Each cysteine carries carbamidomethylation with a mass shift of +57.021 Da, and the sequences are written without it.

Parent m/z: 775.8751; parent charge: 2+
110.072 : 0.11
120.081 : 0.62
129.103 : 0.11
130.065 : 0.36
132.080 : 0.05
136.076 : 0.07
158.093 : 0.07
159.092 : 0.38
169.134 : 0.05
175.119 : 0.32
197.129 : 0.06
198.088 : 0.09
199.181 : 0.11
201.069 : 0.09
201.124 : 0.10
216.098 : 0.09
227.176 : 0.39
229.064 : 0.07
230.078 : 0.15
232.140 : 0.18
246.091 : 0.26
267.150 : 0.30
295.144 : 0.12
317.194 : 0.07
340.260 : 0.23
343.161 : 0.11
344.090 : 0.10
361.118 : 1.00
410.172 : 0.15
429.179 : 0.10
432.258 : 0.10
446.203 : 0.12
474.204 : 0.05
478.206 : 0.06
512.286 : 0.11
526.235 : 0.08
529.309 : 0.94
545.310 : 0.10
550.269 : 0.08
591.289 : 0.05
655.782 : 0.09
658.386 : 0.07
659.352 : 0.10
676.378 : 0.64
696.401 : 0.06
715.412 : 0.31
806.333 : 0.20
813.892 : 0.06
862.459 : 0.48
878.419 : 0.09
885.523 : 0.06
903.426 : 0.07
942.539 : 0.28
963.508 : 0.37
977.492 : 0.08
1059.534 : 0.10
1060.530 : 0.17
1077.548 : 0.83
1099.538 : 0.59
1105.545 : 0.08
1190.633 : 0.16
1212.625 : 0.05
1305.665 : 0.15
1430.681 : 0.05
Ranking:
1. MNDINTWFPSLGR (99%)
Chemical formula: C69H103N19O20S; Source protein: Serine--tRNA ligase (serS, Q0RNT4); Position in protein: 344-356; Precursor neutral mass: 1549.736 Da
Interpreted peaks: F immonium = 120.081, y1-17 = 158.093, W immonium = 159.092, y1 = 175.119, internal NT-18 = 198.088, internal SL = 201.124, internal NT = 216.098, b2-17 = 229.064, internal ND = 230.078, y2 = 232.140, b2 = 246.091, internal NDI = 343.161, b3-17 = 344.090, b3 = 361.118, y4 = 432.258, b4 = 474.204, y5-17 = 512.286, y5 = 529.309, y6-17 = 659.352, y6 = 676.378, y7 = 862.459, y8 = 963.508, y9-18 = 1059.534, y9-17 = 1060.530, y9 = 1077.548, y10 = 1190.633, y11 = 1305.665

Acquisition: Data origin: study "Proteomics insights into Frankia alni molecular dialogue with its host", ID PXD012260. The sample material stems from Frankia alni ACN14a. Digestion: trypsin. Spectrometer: Q Exactive.